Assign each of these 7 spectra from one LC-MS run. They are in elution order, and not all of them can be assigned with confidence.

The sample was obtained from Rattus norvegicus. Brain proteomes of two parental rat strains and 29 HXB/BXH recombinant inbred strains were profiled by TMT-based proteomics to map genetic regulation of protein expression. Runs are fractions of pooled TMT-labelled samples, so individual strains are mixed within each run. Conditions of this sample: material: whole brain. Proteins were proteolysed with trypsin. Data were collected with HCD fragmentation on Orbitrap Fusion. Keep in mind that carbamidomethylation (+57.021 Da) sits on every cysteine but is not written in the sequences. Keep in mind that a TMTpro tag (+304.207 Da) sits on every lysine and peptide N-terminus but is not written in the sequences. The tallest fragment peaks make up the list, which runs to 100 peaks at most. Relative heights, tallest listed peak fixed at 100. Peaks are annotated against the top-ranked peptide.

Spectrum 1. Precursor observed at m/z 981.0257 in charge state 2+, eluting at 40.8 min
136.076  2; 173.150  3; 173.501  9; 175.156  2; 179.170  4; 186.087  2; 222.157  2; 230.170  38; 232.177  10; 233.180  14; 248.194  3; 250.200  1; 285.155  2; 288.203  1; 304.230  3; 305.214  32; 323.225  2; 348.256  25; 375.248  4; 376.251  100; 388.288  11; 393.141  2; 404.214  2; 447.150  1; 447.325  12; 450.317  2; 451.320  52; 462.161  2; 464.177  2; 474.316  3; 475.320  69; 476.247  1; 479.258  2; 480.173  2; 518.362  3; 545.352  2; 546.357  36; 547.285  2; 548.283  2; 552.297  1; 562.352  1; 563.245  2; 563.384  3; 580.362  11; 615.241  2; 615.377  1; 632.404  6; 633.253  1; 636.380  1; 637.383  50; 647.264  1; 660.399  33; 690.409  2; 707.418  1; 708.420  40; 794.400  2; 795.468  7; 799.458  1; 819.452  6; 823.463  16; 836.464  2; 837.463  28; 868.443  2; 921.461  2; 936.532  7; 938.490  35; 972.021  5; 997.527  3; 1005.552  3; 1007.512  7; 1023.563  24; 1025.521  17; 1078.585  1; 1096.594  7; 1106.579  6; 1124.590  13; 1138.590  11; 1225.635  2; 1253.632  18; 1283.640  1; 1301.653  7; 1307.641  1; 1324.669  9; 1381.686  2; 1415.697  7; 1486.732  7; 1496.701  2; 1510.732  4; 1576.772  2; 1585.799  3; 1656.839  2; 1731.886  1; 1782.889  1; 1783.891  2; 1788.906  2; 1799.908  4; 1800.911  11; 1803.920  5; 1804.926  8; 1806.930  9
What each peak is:
- 451.320: y1 +K
- 580.362: y2 +E
- 637.383: y3 +G
- 708.420: y4 +A
- 837.463: y5 +E
- 936.532: y6 +V
- 1023.563: y7 +S
- 1138.590: y8 +D
- 1301.653: y9 +Y
- 1415.697: y10 +N
- 1486.732: y11 +A
- 1585.799: y12 +V
- 376.251: b1 +A
- 475.320: b2 +V
- 546.357: b3 +A
- 660.399: b4 +N
- 823.463: b5 +Y
- 938.490: b6 +D
- 1025.521: b7 +S
- 1124.590: b8 +V
- 1253.632: b9 +E
- 1324.669: b10 +A
- 1381.686: b11 +G
- 1510.732: b12 +E
- 562.352: y2-18
- 690.409: y4-18
- 819.452: y5-18
- 1005.552: y7-18
- 1283.640: y9-18
- 921.461: b6-17
- 1007.512: b7-18
- 1106.579: b8-18
- 1307.641: b10-17
- 348.256: a1
- 447.325: a2
- 518.362: a3
- 632.404: a4
- 795.468: a5
- 997.527: a7
- 1096.594: a8
- 1225.635: a9
- 972.021: precursor-18^2
- 186.087: internal AN
- 285.155: internal VAN
- 393.141: internal NYD
- 464.177: internal ANYD
- 480.173: internal NYDS
- 136.076: imm Y
- 305.214: intact tag
Best candidate: AVANYDSVEAGEK [0.99]
Share of listed intensity explained: 79%
Protein: Peroxisomal multifunctional enzyme type 2 (Hsd17b4, P97852)
Stretches of unproven order: none

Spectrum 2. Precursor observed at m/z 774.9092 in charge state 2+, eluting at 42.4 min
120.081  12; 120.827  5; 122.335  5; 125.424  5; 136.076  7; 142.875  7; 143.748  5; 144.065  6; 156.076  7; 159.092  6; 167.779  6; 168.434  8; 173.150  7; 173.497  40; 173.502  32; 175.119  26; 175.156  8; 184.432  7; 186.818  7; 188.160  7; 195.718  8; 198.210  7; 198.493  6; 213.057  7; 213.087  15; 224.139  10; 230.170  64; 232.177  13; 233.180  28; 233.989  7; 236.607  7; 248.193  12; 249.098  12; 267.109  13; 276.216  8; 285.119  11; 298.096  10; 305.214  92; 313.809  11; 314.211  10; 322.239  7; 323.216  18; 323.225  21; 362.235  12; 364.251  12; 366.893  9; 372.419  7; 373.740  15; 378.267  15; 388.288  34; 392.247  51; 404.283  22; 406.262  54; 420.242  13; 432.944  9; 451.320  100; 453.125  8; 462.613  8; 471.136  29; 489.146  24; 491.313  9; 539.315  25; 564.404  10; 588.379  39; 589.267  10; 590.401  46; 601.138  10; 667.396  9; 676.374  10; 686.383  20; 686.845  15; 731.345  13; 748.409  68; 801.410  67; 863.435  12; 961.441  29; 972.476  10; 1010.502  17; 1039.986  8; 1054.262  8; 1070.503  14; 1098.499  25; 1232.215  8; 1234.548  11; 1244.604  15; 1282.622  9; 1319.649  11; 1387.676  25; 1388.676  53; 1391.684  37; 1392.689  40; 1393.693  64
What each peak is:
- 451.320: y1 +K
- 588.379: y2 +H
- 748.409: y3 +C
- 863.435: y4 +D
- 1010.502: y5 +F
- 392.247: b1 +S
- 539.315: b2 +F
- 686.383: b3 +F
- 801.410: b4 +D
- 961.441: b5 +C
- 1098.499: b6 +H
- 364.251: a1
- 1070.503: a6
- 120.081: imm F
- 305.214: intact tag
Best candidate: SFFDCHK [0.99]
Share of listed intensity explained: 33%
Protein: Retinoid-inducible serine carboxypeptidase (Scpep1, Q920A6)
Stretches of unproven order: none

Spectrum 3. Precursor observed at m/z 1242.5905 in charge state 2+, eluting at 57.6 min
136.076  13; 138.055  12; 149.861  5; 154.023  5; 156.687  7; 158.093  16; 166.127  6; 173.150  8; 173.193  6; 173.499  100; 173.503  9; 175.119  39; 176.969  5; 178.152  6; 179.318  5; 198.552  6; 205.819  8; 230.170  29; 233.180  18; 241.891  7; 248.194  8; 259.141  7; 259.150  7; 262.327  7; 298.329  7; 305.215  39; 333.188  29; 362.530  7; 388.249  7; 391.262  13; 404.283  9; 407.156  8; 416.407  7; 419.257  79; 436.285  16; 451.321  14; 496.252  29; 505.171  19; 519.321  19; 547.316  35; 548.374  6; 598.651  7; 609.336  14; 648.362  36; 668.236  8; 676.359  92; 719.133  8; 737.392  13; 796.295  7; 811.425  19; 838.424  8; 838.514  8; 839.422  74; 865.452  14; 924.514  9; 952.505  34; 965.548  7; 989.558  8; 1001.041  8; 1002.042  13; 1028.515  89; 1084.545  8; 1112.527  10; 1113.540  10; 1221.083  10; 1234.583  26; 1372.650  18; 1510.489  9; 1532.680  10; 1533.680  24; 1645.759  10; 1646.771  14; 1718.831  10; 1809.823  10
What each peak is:
- 175.119: y1 +R
- 333.188: y3 +GT
- 496.252: y4 +Y
- 609.336: y5 +L
- 737.392: y6 +Q
- 865.452: y7 +Q
- 1028.515: y8 +Y
- 1372.650: y11 +TQD
- 1532.680: y12 +C
- 1645.759: y13 +I
- 419.257: b1 +N
- 547.316: b2 +Q
- 676.359: b3 +E
- 839.422: b4 +Y
- 952.505: b5 +I
- 1112.527: b6 +C
- 158.093: y1-17
- 259.141: y2-17
- 391.262: a1
- 519.321: a2
- 648.362: a3
- 811.425: a4
- 924.514: a5
- 1084.545: a6
- 407.156: internal QDY
- 505.171: internal CTQD
- 136.076: imm Y
- 305.215: intact tag
- 1113.540: b6 iso1
- 1646.771: y13 iso1
Best candidate: NQEYICTQDYQQLYGTR [0.99]
Share of listed intensity explained: 62%
Protein: Actin binding LIM protein family, member 3 (Ablim3, A0ABK0M3S5)
Stretches of unproven order: T7-D9, G15-T16

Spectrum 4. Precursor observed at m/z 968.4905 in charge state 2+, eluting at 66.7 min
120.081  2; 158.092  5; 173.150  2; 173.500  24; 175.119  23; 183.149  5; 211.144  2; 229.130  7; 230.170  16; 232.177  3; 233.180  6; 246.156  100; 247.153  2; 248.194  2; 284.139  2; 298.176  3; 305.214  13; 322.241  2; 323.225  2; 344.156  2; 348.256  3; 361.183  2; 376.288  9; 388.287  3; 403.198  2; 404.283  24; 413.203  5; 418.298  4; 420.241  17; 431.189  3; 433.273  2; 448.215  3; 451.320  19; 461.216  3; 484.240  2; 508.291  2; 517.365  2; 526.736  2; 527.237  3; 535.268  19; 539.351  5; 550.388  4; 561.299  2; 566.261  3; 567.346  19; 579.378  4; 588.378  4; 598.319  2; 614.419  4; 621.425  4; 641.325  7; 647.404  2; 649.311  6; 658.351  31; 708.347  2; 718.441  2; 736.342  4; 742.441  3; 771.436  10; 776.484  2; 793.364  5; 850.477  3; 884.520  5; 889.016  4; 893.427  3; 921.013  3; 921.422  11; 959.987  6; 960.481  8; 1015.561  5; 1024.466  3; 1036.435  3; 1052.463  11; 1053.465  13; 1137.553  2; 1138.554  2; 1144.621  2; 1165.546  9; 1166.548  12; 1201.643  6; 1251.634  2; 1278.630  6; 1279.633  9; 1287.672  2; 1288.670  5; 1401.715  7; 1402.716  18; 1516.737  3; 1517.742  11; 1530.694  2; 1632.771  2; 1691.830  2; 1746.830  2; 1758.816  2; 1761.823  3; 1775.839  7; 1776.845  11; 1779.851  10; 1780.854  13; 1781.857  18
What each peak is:
- 175.119: y1 +R
- 246.156: y2 +A
- 361.183: y3 +D
- 448.215: y4 +S
- 561.299: y5 +L
- 658.351: y6 +P
- 771.436: y7 +L
- 884.520: y8 +L
- 1015.561: y9 +M
- 1287.672: y12 +SGQ
- 1401.715: y13 +N
- 1516.737: y14 +D
- 420.241: b1 +D
- 535.268: b2 +D
- 649.311: b3 +N
- 736.342: b4 +S
- 793.364: b5 +G
- 921.422: b6 +Q
- 1052.463: b7 +M
- 1165.546: b8 +L
- 1278.630: b9 +L
- 158.092: y1-17
- 229.130: y2-17
- 344.156: y3-17
- 431.189: y4-17
- 641.325: y6-17
- 708.347: a4
- 893.427: a6
- 1024.466: a7
- 1137.553: a8
- 959.987: precursor-17^2
- 183.149: internal LP-28
- 211.144: internal LP
- 298.176: internal PLS
- 413.203: internal PLSD
- 484.240: internal PLSDA
- 305.214: intact tag
- 960.481: precursor-17^2 iso1
- 1053.465: b7 iso1
- 1138.554: a8 iso1
- 1166.548: b8 iso1
Best candidate: DDNSGQMLLPLSDAR [0.99]
Share of listed intensity explained: 53%
Protein: Plectin (Plec, P30427)
Stretches of unproven order: none

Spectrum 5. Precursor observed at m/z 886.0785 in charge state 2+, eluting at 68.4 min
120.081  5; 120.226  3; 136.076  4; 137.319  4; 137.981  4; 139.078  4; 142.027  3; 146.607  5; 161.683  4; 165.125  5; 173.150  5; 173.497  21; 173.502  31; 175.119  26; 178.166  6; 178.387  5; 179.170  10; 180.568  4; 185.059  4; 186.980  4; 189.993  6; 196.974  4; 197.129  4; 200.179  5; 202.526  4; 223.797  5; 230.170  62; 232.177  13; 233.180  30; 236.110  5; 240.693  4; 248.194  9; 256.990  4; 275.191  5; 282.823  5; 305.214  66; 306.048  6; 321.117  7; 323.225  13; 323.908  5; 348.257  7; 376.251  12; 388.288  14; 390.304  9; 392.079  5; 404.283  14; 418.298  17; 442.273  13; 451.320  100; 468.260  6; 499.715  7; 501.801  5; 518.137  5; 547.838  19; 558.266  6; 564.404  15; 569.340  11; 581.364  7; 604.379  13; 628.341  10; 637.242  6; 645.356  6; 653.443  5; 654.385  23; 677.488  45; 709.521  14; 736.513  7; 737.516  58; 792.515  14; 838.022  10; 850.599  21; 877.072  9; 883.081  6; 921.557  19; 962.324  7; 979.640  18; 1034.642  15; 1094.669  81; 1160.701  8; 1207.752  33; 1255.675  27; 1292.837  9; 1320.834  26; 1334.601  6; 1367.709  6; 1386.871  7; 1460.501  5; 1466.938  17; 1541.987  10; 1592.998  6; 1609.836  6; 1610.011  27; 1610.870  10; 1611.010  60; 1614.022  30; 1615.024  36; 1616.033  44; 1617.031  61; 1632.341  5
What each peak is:
- 451.320: y1 +K
- 564.404: y2 +I
- 677.488: y3 +L
- 792.515: y4 +D
- 921.557: y5 +E
- 1034.642: y6 +I
- 737.516: b1 +K
- 850.599: b2 +I
- 979.640: b3 +E
- 1094.669: b4 +D
- 547.838: b4^2
- 1207.752: b5 +L
- 604.379: b5^2
- 1320.834: b6 +I
- 709.521: a1
- 1292.837: a6
- 877.072: precursor-18^2
- 305.214: intact tag
Best candidate: KIEDLIK [0.80]; else KIEDILK [0.15]

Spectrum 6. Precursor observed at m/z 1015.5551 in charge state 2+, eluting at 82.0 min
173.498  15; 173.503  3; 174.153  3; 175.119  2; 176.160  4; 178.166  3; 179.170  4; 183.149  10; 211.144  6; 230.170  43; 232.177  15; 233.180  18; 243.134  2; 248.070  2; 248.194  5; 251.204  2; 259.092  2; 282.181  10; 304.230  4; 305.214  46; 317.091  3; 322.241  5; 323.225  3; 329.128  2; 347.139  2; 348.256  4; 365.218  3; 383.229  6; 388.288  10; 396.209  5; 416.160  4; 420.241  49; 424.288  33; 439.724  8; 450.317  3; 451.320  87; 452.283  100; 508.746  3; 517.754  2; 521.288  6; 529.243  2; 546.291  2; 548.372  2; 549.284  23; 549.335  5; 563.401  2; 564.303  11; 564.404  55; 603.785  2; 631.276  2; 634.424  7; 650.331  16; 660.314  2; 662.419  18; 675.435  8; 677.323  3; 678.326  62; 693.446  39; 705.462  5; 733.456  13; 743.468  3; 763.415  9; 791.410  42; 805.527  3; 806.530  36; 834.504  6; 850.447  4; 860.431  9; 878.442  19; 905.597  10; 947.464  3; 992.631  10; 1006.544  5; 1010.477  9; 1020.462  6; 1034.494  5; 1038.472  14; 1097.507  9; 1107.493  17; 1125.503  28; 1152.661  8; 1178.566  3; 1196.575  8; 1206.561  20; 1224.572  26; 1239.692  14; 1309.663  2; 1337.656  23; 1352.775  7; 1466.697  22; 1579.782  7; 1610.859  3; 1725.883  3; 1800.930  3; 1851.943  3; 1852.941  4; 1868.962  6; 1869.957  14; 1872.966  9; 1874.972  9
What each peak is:
- 451.320: y1 +K
- 564.404: y2 +L
- 693.446: y3 +E
- 806.530: y4 +L
- 905.597: y5 +V
- 992.631: y6 +S
- 1152.661: y7 +C
- 1239.692: y8 +S
- 1352.775: y9 +L
- 1610.859: y11 +EE
- 420.241: b1 +D
- 549.284: b2 +E
- 678.326: b3 +E
- 791.410: b4 +L
- 878.442: b5 +S
- 1038.472: b6 +C
- 1125.503: b7 +S
- 1224.572: b8 +V
- 1337.656: b9 +L
- 1466.697: b10 +E
- 1579.782: b11 +L
- 675.435: y3-18
- 660.314: b3-18
- 860.431: b5-18
- 1020.462: b6-18
- 1107.493: b7-18
- 1206.561: b8-18
- 521.288: a2
- 650.331: a3
- 763.415: a4
- 850.447: a5
- 1010.477: a6
- 1097.507: a7
- 1196.575: a8
- 1309.663: a9
- 1006.544: precursor-18^2
- 243.134: internal EL
- 248.070: internal SC
- 259.092: internal EE
- 329.128: internal CSV-18
- 347.139: internal CSV
- 305.214: intact tag
Best candidate: DEELSCSVLELK [0.99]
Share of listed intensity explained: 61%
Stretches of unproven order: none

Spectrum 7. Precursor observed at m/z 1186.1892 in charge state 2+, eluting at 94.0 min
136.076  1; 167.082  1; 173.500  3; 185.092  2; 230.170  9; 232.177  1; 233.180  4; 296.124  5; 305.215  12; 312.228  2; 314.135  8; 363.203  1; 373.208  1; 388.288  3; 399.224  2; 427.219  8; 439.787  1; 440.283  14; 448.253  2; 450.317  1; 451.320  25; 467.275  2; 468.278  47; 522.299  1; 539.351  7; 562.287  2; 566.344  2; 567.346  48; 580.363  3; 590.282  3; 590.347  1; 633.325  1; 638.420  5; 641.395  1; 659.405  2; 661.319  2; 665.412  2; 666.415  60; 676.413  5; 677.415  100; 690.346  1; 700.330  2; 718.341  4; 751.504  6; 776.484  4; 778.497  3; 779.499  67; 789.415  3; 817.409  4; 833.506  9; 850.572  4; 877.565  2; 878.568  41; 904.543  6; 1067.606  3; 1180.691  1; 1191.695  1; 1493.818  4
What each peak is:
- 451.320: y1 +K
- 580.363: y2 +E
- 677.415: y3 +P
- 776.484: y4 +V
- 833.506: y5 +G
- 904.543: y6 +A
- 1067.606: y7 +Y
- 1180.691: y8 +L
- 1493.818: y11 +PSE
- 468.278: b1 +Y
- 567.346: b2 +V
- 666.415: b3 +V
- 779.499: b4 +L
- 878.568: b5 +V
- 1191.695: b8 +PSE
- 659.405: y3-18
- 440.283: a1
- 539.351: a2
- 638.420: a3
- 751.504: a4
- 850.572: a5
- 167.082: internal PS-18
- 185.092: internal PS
- 296.124: internal PSE-18
- 312.228: internal VVL
- 314.135: internal PSE
- 427.219: internal PSEL
- 590.282: internal PSELY
- 661.319: internal PSELYA
- 136.076: imm Y
- 305.215: intact tag
Best candidate: YVVLVPSELYAGVPEK [0.99]
Share of listed intensity explained: 88%
Stretches of unproven order: P6-E8